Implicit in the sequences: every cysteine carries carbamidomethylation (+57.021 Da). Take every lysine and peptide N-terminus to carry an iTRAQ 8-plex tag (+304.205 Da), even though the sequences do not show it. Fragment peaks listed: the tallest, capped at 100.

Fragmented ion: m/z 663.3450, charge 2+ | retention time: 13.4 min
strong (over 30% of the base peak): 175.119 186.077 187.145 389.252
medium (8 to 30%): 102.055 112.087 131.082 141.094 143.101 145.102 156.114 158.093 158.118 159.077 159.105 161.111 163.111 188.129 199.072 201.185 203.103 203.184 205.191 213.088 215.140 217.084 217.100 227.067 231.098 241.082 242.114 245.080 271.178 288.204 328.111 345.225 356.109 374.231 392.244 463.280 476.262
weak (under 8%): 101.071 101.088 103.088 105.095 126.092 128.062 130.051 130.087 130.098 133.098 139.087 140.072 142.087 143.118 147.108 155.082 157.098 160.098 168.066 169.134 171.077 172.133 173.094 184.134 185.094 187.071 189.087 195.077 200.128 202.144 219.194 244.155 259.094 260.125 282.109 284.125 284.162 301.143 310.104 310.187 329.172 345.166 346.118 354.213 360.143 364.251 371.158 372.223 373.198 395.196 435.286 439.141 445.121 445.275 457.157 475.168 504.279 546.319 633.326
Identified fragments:
ion	m/z
y1 +R	175.119
y2 +I	288.204
y3 +T	389.252
y4 +D	504.279
y5 +E	633.326
b1 +S	392.244
b2 +A	463.280
y1-NH3	158.093
y2-NH3	271.178
y3-NH3	372.223
b2-H2O	445.275
b3-H2O	546.319
a1	364.251
a2	435.286
TEE internal	360.143
TEED internal	475.168
E immonium	102.055
R-NH3 immonium	112.087
Best hit: SATEEDTIR (prob. 0.99)
PTMs: only the fixed ones
Formula: C47[13C]7H92N15[15N]O22
Calculated monoisotopic mass: 1324.6777 Da
Intensity explained: 28%
Bonds covered: 7 of 8
From protein: LYR motif-containing protein 2 (Lyrm2, B2GV91)
Protein positions: 58-66
Measured neutral mass: 1324.675 Da
Order not fixed by the main ion series: T3-E4

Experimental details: Sample species: Rattus rattus. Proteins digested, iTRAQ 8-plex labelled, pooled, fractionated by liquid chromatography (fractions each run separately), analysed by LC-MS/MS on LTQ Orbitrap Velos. The sample: material: INS-1E insulinoma cells; strain: INS-1E. Cleavage enzyme: trypsin. How were the spectra acquired? On LTQ Orbitrap Velos, using HCD.